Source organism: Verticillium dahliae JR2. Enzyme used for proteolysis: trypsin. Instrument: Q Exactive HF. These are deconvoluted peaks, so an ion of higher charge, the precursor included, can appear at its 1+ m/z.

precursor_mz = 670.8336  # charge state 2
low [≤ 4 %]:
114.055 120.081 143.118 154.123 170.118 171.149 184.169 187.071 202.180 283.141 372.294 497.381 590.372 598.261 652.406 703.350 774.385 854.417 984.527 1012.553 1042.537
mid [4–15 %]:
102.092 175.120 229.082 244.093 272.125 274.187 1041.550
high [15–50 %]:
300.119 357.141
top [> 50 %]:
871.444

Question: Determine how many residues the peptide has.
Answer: The peptide is 12 residues long.

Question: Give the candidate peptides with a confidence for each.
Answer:
- [Acetyl]-ADAGLPANWEVR | 99%

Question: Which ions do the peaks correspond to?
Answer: y1 at 175.120; y2 at 274.187; y5 at 703.350; y6 at 774.385; y7 at 871.444; y8 at 984.527; y9 at 1041.550; b1 at 114.055; b2 at 229.082; b3 at 300.119; b4 at 357.141; y7-NH3 at 854.417; a3 at 272.125; int(DA) at 187.071; int(DAG) at 244.093; int(PAN) at 283.141; int(PANWE) at 598.261

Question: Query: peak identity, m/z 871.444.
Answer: You are looking at y7 at m/z 871.444, which corresponds to the last 7 residues (PANWEVR), charge 1+.

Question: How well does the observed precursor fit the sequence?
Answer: By calculation the m/z is 670.8333, which means an error of +0.4 ppm.

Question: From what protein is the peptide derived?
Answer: Peptidyl-prolyl cis-trans isomerase (BJF96_g9914, A0AA44W8Q8), residues 2 to 13.

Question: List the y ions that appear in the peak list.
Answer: y1, y2, y5, y6, y7, y8 and y9.